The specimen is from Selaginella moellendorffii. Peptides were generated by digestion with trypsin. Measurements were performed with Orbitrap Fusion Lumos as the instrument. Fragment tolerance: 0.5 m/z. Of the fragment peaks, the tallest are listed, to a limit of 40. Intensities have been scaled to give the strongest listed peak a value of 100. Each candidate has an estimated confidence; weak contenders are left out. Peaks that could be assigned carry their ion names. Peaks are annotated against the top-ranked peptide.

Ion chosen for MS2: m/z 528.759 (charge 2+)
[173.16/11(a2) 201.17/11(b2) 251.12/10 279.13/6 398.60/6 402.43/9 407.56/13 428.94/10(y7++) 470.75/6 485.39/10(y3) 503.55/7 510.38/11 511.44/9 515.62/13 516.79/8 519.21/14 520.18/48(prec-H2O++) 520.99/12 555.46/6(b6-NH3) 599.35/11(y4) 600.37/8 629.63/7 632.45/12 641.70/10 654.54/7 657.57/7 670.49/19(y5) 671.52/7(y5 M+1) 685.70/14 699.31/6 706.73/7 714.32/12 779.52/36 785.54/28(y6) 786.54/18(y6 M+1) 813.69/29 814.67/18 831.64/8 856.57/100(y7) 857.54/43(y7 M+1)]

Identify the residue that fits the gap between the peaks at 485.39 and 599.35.
Observed 113.96, residue mass 114.04, matched to asparagine (N).

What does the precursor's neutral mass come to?
1055.503 Da, obtained as 2 × (m/z − 1.00728).

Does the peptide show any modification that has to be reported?
No modification to report.

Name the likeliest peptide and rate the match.
1. SLADANFYR	secure, 99%

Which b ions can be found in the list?
b2.

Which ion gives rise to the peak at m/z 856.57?
m/z 856.57 = y7; the last 7 residues (ADANFYR), charge 1+.